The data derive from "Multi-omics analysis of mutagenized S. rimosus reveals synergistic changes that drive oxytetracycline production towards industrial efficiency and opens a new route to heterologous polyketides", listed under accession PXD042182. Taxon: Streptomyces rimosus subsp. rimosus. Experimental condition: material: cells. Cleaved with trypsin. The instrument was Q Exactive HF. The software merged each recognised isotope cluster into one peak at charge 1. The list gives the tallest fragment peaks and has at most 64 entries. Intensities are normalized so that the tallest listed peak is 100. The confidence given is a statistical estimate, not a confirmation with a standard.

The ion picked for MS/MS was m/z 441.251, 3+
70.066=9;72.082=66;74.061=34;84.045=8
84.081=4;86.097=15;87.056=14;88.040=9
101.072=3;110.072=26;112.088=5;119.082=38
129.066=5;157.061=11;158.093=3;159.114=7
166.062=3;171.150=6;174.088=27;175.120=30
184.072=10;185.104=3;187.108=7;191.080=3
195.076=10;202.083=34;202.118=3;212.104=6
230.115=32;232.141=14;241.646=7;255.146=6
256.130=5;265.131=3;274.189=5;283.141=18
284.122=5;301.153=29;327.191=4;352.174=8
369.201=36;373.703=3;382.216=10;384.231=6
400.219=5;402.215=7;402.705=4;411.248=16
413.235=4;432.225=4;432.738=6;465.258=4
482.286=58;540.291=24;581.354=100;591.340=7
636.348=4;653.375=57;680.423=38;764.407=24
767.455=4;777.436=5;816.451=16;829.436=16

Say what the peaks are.
581.35 y5; 72.08 imm V; 482.29 y4; 74.06 imm T; 175.12 y1; 110.07 imm H; 86.10 imm L/I; 70.07 imm P; 241.65 y4 2+; 400.22 b5; 274.19 y2; 256.13 GTP internal; 112.09 imm R-NH3; 465.26 y4-NH3; 158.09 y1-NH3

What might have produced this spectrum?
ALGGTPMLVHAVR
Assignment confidence: 95%

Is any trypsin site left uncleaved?
It has none.